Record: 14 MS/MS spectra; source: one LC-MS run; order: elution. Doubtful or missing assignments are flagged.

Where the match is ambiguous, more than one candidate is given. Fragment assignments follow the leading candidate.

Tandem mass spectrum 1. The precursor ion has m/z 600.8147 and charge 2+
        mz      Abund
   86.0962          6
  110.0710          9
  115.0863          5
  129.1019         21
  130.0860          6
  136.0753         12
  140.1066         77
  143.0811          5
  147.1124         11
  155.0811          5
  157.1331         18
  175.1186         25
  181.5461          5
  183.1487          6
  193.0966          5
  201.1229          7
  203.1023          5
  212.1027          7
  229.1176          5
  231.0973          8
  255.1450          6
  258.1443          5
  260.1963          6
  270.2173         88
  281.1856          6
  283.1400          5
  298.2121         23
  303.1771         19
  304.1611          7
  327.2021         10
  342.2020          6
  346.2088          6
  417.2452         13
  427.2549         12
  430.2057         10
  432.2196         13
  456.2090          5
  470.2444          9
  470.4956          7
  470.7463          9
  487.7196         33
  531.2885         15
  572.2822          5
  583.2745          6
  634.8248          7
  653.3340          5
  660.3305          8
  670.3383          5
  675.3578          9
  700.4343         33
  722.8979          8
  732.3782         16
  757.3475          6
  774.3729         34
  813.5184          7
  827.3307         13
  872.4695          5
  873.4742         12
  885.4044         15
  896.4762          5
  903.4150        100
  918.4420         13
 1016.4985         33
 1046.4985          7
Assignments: 903.42 (y7); 270.22 (a2); 774.37 (y6); 1016.50 (y8); 175.12 (y1); 298.21 (b2); 303.18 (y2); 157.13 (a1); 885.40 (y7-H2O); 531.29 (y4); 432.22 (y3); 427.25 (b3); 660.33 (y5); 201.12 (int(EV-CO)); 86.10 (imm L/I); 281.19 (b2-NH3); 757.35 (y6-NH3); 229.12 (int(EV)); 670.34 (b5)
Call: K(+56.03)LENEVEQR
How sure: 85%
Modified residues: propionylation on K1
Calculated monoisotopic mass: 1199.6146 Da
Cleavages seen: 8 of 8
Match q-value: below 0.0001
Protein match: Nucleoprotein TPR (TPR, P12270)

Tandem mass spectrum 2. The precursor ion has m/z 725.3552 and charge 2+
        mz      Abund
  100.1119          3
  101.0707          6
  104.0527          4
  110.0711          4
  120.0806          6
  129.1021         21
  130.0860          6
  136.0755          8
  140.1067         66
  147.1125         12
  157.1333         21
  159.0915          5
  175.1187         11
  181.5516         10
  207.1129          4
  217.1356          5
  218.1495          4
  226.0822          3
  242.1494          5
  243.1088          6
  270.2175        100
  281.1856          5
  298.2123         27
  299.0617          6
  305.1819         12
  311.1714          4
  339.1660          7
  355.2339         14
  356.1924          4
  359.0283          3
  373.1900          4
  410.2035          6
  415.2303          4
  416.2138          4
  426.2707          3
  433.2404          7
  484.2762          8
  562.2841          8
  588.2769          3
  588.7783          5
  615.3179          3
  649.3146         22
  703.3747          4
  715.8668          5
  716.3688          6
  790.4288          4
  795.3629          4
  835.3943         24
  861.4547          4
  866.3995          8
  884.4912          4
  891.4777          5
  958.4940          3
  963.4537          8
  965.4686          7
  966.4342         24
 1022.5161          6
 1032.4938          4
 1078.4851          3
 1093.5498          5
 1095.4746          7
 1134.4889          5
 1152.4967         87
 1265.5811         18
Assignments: 270.22 (a2); 1152.50 (y10); 298.21 (b2); 966.43 (y8); 835.39 (y7); 649.31 (y6); 129.10 (y1-H2O); 157.13 (a1); 1265.58 (y11); 355.23 (b3); 147.11 (y1); 305.18 (y3); 562.28 (y5); 484.28 (b4); 433.24 (y4); 1095.47 (y9); 101.07 (imm Q); 130.09 (y1-NH3); 159.09 (imm W); 1134.49 (y10-H2O); 281.19 (b2-NH3); 104.05 (imm M); 218.15 (y2); 416.21 (y4-NH3); 415.23 (y4-H2O); 615.32 (b5)
Call: K(+56.03)LGEMWSEQSAK
How sure: 90%
Modified residues: propionylation on K1
Calculated monoisotopic mass: 1448.6970 Da
Cleavages seen: 11 of 11
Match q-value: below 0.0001
Protein match: High mobility group protein B2 (HMGB2, P26583)

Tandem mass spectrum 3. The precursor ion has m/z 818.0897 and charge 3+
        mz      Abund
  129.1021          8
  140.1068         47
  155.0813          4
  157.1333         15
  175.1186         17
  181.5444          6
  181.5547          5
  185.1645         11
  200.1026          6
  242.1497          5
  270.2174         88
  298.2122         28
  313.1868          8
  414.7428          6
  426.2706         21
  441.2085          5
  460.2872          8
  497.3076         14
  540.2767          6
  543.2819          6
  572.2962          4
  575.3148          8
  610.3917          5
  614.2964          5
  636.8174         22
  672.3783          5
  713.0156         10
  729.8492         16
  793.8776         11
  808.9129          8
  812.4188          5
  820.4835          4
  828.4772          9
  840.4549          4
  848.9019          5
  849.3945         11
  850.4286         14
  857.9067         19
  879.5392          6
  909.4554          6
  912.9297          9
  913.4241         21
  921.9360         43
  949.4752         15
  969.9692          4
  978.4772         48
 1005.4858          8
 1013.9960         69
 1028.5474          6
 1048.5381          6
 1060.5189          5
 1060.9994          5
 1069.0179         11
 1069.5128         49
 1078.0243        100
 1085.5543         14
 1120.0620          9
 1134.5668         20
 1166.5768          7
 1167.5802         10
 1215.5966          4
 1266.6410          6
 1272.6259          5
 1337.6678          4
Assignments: 1078.02 (y19 2+); 270.22 (a2); 1014.00 (y18 2+); 1069.51 (y19-NH3 2+); 978.48 (y17 2+); 921.94 (y16 2+); 298.21 (b2); 636.82 (y11 2+); 426.27 (b3); 913.42 (y16-NH3 2+); 1134.57 (y20 2+); 857.91 (y15 2+); 175.12 (y1); 729.85 (y13 2+); 157.13 (a1); 497.31 (b4); 1069.02 (y19-H2O 2+); 849.39 (y15-NH3 2+); 793.88 (y14 2+); 828.48 (y7); 912.93 (y16-H2O 2+); 313.19 (int(IQA)); 1005.49 (y18-NH3 2+); 414.74 (y7 2+); 200.10 (int(QA)); 610.39 (b5); 242.15 (int(IQ)); 812.42 (precursor-NH3 3+); 1272.63 (y11); 672.38 (y6); 848.90 (y15-H2O 2+); 572.30 (y10 2+); 969.97 (y17-NH3 2+)
Call: K(+56.03)IQALQQQADEAEDRAQGLQR
How sure: 90%
Modified residues: propionylation on K1
Calculated monoisotopic mass: 2451.2466 Da
Cleavages seen: 13 of 20
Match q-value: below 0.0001
Protein match: Tropomyosin alpha-4 chain (TPM4, P67936)

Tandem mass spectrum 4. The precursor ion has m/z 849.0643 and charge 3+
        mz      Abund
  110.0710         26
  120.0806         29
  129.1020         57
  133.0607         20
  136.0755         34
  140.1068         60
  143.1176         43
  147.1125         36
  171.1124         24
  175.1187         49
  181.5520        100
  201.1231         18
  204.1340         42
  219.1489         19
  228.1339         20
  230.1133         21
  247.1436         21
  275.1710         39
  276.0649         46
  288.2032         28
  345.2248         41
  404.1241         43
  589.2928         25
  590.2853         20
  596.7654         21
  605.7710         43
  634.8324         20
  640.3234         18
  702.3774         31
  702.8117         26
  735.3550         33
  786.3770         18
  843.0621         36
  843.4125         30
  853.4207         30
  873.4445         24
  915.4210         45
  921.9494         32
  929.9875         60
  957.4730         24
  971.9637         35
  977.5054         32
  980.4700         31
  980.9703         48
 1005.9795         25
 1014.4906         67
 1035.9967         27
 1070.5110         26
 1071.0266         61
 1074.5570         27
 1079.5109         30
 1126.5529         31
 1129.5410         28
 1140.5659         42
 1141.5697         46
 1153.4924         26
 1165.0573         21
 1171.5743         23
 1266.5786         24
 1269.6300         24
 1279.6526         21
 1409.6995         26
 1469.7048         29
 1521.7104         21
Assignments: 1014.49 (y16 2+); 1071.03 (y17 2+); 175.12 (y1); 276.06 (b2); 1141.57 (y9 13C); 404.12 (b3); 1140.57 (y9); 345.22 (y3); 843.06 (precursor-NH3 3+); 136.08 (imm Y); 977.51 (y8); 921.95 (y14 2+); 702.38 (y6); 1126.55 (y18-NH3 2+); 853.42 (y13 2+); 120.08 (imm F); 702.81 (b11 2+); 110.07 (imm H); 589.29 (y5); 1005.98 (y16-NH3 2+); 957.47 (y15 2+); 1269.63 (y10); 1521.71 (y12)
Call: DC(+57.02)QLNAHK(+56.03)DHQ(+0.98)YQFLEDAVR isolated at M+1
How sure: 40%

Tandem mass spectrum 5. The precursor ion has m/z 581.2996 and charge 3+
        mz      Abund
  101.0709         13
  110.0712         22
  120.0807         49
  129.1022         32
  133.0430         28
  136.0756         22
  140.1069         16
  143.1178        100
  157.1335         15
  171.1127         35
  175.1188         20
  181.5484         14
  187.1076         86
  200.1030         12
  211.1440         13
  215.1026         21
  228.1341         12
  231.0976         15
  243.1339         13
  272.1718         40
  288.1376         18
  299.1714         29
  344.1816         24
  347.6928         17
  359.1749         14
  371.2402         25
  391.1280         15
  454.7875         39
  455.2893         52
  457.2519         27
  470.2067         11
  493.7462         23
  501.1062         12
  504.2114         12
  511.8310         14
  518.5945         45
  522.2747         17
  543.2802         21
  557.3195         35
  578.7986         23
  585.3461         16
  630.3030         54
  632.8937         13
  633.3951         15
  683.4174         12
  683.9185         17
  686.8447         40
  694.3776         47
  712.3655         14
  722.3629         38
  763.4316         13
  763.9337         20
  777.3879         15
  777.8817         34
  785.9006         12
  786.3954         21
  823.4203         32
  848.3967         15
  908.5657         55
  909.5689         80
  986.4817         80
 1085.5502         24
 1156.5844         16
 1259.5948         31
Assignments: 143.12 (a2); 986.48 (y7); 630.30 (y10 2+); 694.38 (y5); 686.84 (y11 2+); 272.17 (y2); 722.36 (y12 2+); 557.32 (y4); 171.11 (b2); 777.88 (y13-NH3 2+); 823.42 (y6); 1259.59 (y10); 299.17 (b3); 371.24 (y3); 1085.55 (y8); 493.75 (y7 2+); 578.80 (y9 2+); 110.07 (imm H); 136.08 (imm Y); 786.40 (y13 2+); 543.28 (y8 2+); 175.12 (y1); 288.14 (int(ALC)); 347.69 (y5 2+); 1156.58 (y9); 777.39 (y13-H2O 2+); 359.17 (int(ALCA)); 101.07 (imm Q); 228.13 (int(VQ)); 200.10 (int(QA))
Call: AVQALCAVYEHWVPR
How sure: 99%
Modified residues: none
Calculated monoisotopic mass: 1740.8770 Da
Cleavages seen: 13 of 14
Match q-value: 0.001
Protein match: UDP-glucose 6-dehydrogenase (UGDH, O60701)

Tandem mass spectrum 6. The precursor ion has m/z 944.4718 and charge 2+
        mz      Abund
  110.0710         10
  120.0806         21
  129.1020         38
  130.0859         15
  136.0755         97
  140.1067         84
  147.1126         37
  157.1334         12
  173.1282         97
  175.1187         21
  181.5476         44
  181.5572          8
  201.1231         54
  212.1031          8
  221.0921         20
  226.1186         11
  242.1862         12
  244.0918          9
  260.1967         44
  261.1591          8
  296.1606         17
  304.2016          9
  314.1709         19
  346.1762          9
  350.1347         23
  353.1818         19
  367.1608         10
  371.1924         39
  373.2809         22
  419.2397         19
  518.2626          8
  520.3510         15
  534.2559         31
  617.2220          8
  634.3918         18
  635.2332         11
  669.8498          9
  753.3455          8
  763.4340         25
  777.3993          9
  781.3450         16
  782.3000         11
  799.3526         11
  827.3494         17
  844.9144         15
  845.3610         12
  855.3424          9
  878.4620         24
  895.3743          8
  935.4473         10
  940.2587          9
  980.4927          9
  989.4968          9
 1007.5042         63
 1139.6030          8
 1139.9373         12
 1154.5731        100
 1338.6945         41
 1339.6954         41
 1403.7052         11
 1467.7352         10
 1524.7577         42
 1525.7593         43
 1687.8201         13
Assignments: 1154.57 (y9); 173.13 (a2); 136.08 (imm Y); 1007.50 (y8); 201.12 (b2); 260.20 (y2); 1525.76 (y12 13C); 1524.76 (y12); 1339.70 (y10 13C); 1338.69 (y10); 371.19 (int(GEK(+56.03))); 129.10 (y1-H2O); 147.11 (y1); 534.26 (int(YGEK(+56.03))); 763.43 (y6); 878.46 (y7); 350.13 (int(YGE)); 373.28 (y3); 120.08 (imm F); 221.09 (int(YG)); 314.17 (int(EK(+56.03))); 353.18 (int(GEK(+56.03)-H2O)); 634.39 (y5); 296.16 (int(EK(+56.03)-H2O)); 130.09 (y1-NH3); 520.35 (y4); 1687.82 (y13); 242.19 (y2-H2O); 1467.74 (y11); 989.50 (y8-H2O); 669.85 (y10 2+); 346.18 (b3-H2O); 244.09 (int(EN)); 261.16 (int(FI)); 518.26 (int(GEK(+56.03)F))
Call: SIYGEK(+56.03)FEDENFILK
How sure: 90%
Modified residues: propionylation on K6
Calculated monoisotopic mass: 1886.9302 Da
Cleavages seen: 13 of 14
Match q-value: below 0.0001
Protein match: Peptidyl-prolyl cis-trans isomerase A (PPIA, P62937)

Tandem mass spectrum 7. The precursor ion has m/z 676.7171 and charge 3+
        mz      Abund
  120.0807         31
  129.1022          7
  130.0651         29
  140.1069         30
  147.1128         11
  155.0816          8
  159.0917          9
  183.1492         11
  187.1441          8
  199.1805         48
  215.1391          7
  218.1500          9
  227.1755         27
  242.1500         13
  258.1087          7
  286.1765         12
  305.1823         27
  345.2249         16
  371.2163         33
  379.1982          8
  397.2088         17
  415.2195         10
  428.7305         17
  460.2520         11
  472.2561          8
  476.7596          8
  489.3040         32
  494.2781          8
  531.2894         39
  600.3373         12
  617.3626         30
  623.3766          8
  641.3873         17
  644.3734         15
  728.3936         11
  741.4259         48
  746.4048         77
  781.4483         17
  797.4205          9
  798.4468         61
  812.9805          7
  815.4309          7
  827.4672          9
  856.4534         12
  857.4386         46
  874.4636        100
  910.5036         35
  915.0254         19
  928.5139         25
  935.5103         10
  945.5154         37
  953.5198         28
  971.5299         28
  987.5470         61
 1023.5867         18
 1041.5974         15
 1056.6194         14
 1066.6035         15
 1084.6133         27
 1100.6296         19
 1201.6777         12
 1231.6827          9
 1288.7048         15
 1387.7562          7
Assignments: 874.46 (y7); 746.40 (y6); 987.55 (y8); 199.18 (a2); 857.44 (y7-NH3); 910.50 (b7-H2O); 489.30 (y4); 617.36 (y5); 227.18 (b2); 305.18 (y3); 928.51 (b7); 1100.63 (y9); 1023.59 (b8-H2O); 641.39 (b5); 428.73 (y7-H2O 2+); 397.21 (int(ETK(+56.03)-H2O)); 1041.60 (b8); 242.15 (int(LQ)); 856.45 (y7-H2O); 1201.68 (y10); 286.18 (int(TK(+56.03))); 600.34 (y5-NH3); 728.39 (y6-H2O); 147.11 (y1); 415.22 (int(ETK(+56.03))); 827.47 (b6); 159.09 (imm W); 218.15 (y2); 472.26 (int(TK(+56.03)W)); 494.28 (y8 2+); 623.38 (b5-H2O); 187.14 (int(TL-CO)); 129.10 (y1-H2O); 258.11 (int(QE)); 1387.76 (y11); 215.14 (int(TL))
Call: LLETK(+56.03)WTLLQEQK(+56.03)SAK
How sure: 90%
Modified residues: propionylation on K5 and propionylation on K13
Calculated monoisotopic mass: 2027.1303 Da
Cleavages seen: 12 of 15
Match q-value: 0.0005
Protein match: Keratin, type II cytoskeletal 7 (KRT7, P08729)

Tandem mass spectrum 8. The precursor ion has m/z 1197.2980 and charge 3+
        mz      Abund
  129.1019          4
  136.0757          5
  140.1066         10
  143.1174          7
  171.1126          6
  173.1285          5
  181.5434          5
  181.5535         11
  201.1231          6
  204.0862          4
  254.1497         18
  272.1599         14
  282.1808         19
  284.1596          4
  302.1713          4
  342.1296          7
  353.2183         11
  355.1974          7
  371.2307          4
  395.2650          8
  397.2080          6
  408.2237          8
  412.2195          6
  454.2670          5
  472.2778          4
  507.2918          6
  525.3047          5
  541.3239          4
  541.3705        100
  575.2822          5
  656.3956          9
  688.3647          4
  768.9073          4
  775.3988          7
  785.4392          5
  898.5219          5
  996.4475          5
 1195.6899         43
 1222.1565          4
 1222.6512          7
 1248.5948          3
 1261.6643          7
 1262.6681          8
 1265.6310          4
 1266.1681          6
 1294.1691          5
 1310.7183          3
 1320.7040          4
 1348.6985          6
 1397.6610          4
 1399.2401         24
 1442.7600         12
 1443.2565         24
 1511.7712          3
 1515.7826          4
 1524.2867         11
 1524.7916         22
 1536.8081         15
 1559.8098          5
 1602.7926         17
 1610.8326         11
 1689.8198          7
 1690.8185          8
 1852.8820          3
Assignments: 541.37 (y4); 1195.69 (y10); 1443.26 (y25 2+ 13C); 1399.24 (y24 2+); 1524.79 (y26 2+ 13C); 282.18 (int(K(+56.03)P)); 254.15 (b3-H2O); 1536.81 (y13); 272.16 (b3); 1442.76 (y25 2+); 353.22 (b4-H2O); 1524.29 (y26 2+); 656.40 (y5); 395.27 (int(PK(+56.03)I)); 355.20 (int(SPLG)); 1222.65 (y20 2+ 13C); 143.12 (a2); 342.13 (int(PED)); 775.40 (b8-H2O); 201.12 (int(TV)); 397.21 (int(DPK(+56.03))); 171.11 (b2); 1294.17 (y22 2+); 454.27 (b5-H2O); 898.52 (y7); 525.30 (b6-H2O); 1559.81 (y27 2+); 136.08 (imm Y); 173.13 (int(TV-CO)); 785.44 (y6); 1222.16 (y20 2+); 284.16 (int(TVT-H2O)); 768.91 (y13 2+); 302.17 (int(TVT)); 688.36 (b7-H2O); 129.10 (y1-H2O); 472.28 (b5); 371.23 (b4); 1515.78 (b15); 1310.72 (y11)
Call: GITVTAYSPLGSPDRPWAK(+56.03)PEDPSLLEDPK(+56.03)IK
How sure: 85%
Modified residues: propionylation on K19 and propionylation on K30
Calculated monoisotopic mass: 3588.8716 Da
Cleavages seen: 17 of 31
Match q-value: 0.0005

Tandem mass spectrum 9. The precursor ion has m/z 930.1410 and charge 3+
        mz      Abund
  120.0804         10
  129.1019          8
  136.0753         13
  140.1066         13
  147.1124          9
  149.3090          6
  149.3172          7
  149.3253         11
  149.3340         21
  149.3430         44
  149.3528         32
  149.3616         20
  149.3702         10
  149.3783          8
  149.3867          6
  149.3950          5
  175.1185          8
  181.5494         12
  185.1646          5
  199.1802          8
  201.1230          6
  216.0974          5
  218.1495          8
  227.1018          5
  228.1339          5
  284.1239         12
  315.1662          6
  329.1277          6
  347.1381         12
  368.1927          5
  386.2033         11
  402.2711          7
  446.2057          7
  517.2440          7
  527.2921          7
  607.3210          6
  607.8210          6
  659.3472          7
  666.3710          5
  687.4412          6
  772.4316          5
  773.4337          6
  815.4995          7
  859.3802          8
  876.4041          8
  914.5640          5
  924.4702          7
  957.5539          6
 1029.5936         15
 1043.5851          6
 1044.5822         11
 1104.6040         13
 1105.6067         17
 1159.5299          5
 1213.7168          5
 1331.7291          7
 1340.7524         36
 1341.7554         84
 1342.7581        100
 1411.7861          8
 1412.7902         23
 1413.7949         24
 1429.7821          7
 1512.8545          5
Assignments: 1342.76 (y12); 1029.59 (y10); 284.12 (int(PAD)); 120.08 (imm F); 147.11 (y1); 1411.79 (y13-H2O); 218.15 (y2); 129.10 (y1-H2O); 876.40 (b8); 859.38 (b8-NH3); 924.47 (precursor-NH3 3+); 402.27 (y4); 1429.78 (y13); 815.50 (y8); 201.12 (y2-NH3); 687.44 (y7); 914.56 (y9); 1159.53 (b11); 1213.72 (y11)
Call: LGNNC(+57.02)VFAPADVTSEK(+56.03)DVQTALALAK
How sure: 40%

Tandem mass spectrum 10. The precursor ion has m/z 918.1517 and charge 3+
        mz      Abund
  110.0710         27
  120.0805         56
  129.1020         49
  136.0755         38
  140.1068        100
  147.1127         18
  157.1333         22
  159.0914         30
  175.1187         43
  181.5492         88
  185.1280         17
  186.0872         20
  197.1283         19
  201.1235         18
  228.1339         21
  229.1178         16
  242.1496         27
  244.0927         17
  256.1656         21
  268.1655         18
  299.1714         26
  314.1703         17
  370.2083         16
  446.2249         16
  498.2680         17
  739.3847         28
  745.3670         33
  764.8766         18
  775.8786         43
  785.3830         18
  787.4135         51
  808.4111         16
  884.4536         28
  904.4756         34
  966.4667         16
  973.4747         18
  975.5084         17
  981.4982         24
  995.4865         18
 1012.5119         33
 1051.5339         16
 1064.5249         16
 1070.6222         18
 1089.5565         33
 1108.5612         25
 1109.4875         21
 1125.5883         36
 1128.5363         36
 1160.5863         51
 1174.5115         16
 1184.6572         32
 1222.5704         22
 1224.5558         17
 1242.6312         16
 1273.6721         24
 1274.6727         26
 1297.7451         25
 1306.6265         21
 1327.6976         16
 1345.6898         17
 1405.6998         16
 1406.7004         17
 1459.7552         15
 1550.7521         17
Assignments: 1160.59 (y11); 787.41 (b16-NH3 2+); 175.12 (y1); 904.48 (y8); 1089.56 (y10); 739.38 (b15 2+); 299.17 (int(NAI)); 1274.67 (b13-H2O); 1108.56 (b12); 1273.67 (y12); 256.17 (int(AIA)); 995.49 (b11); 975.51 (y9); 314.17 (int(EAI)); 370.21 (int(K(+56.03)NA)); 1459.76 (b15-H2O)
Call: KGGPSPGDVEAIK(+56.03)NAIANASTLAEVER isolated at M+2
How sure: 25%
Next best: K(+56.03)GGPSPGDVEAIKNAIANASTLAEVER isolated at M+2 (10%)

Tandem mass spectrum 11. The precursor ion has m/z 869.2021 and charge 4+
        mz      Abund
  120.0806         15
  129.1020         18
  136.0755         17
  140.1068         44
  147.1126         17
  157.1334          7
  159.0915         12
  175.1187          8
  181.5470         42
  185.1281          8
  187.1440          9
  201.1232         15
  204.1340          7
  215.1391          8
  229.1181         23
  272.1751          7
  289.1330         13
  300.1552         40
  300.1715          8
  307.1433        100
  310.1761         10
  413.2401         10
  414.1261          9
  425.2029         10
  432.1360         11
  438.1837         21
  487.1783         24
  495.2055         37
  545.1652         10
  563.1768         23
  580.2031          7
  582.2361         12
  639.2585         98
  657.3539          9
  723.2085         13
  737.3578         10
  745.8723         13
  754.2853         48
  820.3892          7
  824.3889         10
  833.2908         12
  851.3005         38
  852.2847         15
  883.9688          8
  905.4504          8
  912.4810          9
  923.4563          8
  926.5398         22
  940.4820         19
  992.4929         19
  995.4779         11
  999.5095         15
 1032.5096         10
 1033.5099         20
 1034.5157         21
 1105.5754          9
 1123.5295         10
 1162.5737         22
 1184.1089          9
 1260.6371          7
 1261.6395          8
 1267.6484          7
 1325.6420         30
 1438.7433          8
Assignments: 992.49 (y8); 129.10 (y1-H2O); 136.08 (imm Y); 147.11 (y1); 120.08 (imm F); 999.51 (y25 3+); 159.09 (imm W); 310.18 (y2); 737.36 (b7); 425.20 (y3); 824.39 (b8); 1184.11 (y19 2+); 923.46 (b9); 905.45 (b9-H2O); 883.97 (y14 2+); 1267.65 (y10)
Call: NIIHGSDSVK(+56.03)SAEK(+56.03)EISLWFKPEELVDYK
How sure: 35%

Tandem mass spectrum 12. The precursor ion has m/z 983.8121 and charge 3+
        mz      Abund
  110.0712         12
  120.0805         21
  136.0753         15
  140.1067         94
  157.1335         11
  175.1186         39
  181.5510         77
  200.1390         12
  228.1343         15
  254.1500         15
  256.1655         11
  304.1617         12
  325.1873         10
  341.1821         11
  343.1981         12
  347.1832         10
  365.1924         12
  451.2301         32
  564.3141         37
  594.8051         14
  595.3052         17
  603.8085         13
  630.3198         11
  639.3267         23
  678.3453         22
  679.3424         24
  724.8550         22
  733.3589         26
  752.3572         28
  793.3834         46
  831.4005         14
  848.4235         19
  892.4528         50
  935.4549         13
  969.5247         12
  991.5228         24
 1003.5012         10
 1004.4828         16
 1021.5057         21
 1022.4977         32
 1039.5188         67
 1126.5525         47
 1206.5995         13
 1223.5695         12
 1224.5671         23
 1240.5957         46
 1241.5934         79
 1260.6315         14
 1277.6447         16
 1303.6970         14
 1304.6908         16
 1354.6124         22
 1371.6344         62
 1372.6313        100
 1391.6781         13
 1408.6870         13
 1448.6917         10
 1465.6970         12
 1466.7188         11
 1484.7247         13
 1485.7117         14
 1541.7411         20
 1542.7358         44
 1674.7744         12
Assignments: 1372.63 (y11 13C); 1241.59 (b23-NH3 2+); 1039.52 (y8); 1371.63 (y11); 892.45 (y7); 1126.55 (y9); 1240.60 (y10); 793.38 (y6); 175.12 (y1); 564.31 (y4); 451.23 (y3); 1022.50 (b10); 733.36 (b14 2+); 679.34 (y5); 639.33 (b12 2+); 1354.61 (y11-NH3); 1021.51 (y8-H2O); 120.08 (imm F); 1541.74 (y13); 848.42 (b8); 595.31 (b11-H2O 2+ 13C); 1004.48 (b10-H2O); 1277.64 (b12); 228.13 (b2); 1260.63 (b12-NH3); 831.40 (b8-NH3); 594.81 (b11-H2O 2+); 1206.60 (b11); 1484.72 (y12); 603.81 (b11 2+); 935.45 (b9); 1408.69 (b13); 110.07 (imm H); 365.19 (b3); 200.14 (a2); 1465.70 (b14); 1223.57 (y10-NH3); 304.16 (y2); 343.20 (int(SK(+56.03)A)); 256.17 (int(K(+56.03)A)); 630.32 (b12-H2O 2+); 1466.72 (y12-H2O); 347.18 (b3-H2O); 1448.69 (b14-NH3); 325.19 (int(SK(+56.03)A-H2O))
Call: QVHPDTGISSK(+56.03)AMGIMNSFVNDIFER
How sure: 90%
Modified residues: propionylation on K11
Calculated monoisotopic mass: 2948.4161 Da
Cleavages seen: 20 of 25
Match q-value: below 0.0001

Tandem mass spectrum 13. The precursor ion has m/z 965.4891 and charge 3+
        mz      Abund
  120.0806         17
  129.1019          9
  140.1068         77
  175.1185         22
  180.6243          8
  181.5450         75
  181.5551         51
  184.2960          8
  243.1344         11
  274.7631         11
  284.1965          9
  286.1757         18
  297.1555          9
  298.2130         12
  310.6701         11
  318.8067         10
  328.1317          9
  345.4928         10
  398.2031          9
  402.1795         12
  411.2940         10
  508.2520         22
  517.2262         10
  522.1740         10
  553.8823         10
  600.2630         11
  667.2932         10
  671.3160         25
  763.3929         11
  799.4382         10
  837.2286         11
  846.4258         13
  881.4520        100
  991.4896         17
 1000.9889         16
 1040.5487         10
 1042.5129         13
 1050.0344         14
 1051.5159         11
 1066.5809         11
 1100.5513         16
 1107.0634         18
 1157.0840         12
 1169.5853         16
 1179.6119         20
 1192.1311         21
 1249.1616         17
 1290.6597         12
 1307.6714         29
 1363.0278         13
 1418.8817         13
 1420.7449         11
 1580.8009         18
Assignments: 881.45 (y7); 1307.67 (y10); 671.32 (y5); 175.12 (y1); 508.25 (y4); 1179.61 (y9); 1580.80 (y12); 120.08 (imm F); 1169.59 (b11-NH3); 846.43 (y13-NH3 2+); 1290.66 (y10-NH3); 402.18 (int(QC(+57.02)I)); 1420.74 (y11); 600.26 (b6)
Call: GDLENAFLNLVQC(+57.02)IQNK(+56.03)PLYFADR
How sure: 40%

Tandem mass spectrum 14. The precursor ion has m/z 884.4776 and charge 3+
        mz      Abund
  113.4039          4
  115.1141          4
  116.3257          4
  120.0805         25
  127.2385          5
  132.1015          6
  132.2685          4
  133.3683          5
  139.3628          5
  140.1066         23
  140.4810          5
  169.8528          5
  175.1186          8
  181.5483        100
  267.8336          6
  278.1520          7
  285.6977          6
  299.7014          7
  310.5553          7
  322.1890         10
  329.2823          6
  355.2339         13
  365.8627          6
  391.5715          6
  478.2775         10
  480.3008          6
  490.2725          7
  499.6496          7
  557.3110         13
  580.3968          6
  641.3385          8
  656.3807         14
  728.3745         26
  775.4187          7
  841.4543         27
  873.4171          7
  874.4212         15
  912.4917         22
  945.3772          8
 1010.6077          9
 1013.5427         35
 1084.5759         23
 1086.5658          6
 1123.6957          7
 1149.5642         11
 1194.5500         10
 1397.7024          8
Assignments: 1013.54 (y9); 841.45 (y7); 728.37 (y6); 120.08 (imm F); 1084.58 (y10); 912.49 (y8); 656.38 (b6); 355.23 (int(GLK(+56.03))); 557.31 (b5); 322.19 (y2); 478.28 (y4); 1010.61 (b9); 175.12 (y1); 641.34 (y5); 1123.70 (b10); 775.42 (b14-H2O 2+)
Call: MAGLK(+56.03)VLQLINDNTATALSYGVFR
How sure: 90%
Modified residues: propionylation on K5
Calculated monoisotopic mass: 2650.4153 Da
Cleavages seen: 13 of 23
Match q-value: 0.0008
Protein match: Hypoxia up-regulated protein 1 (HYOU1, Q9Y4L1)

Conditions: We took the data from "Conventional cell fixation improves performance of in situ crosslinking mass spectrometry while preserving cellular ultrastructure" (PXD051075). The study covers Escherichia coli and Homo sapiens. Experimental condition: strain: A549; material: cells; treatment: 4% formaldehyde fixation; dose: 1 mM labeling reagent; time: 30 min labeling; medium: Ham's F-12K with 10% FBS. Protease: trypsin. MS instrument: Orbitrap Eclipse | fragmentation: HCD.